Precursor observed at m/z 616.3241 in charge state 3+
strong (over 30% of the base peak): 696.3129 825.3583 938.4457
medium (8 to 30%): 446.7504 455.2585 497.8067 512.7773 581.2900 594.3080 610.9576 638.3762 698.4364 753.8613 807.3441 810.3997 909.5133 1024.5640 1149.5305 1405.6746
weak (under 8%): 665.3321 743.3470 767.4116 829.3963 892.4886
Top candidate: VKIKDNPNIEDC(+57.02)VFR
P(correct): 99%
Mods: carbamidomethylation on C12
Molecular formula: C80H131N23O25S
Calculated mass: 1845.9407 Da
Error: +5.3 ppm
Order not fixed by the main ion series: V1-K2, K4-N6, P7-N8, C12-R15
Peak labels: 581.2900 -> y_4, 696.3129 -> y_5, 825.3583 -> y_6, 938.4457 -> y_7, 1149.5305 -> y_9, 753.8613 -> y_12++, 810.3997 -> y_13++, 909.5133 -> b_8, 455.2585 -> b_8++, 807.3441 -> y_6-H2O, 892.4886 -> b_8-NH3, 446.7504 -> b_8-NH3++

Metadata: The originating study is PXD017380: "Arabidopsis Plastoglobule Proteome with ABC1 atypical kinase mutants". The sample derives from Arabidopsis thaliana. Proteolysis: trypsin. The peptides were measured on Q Exactive.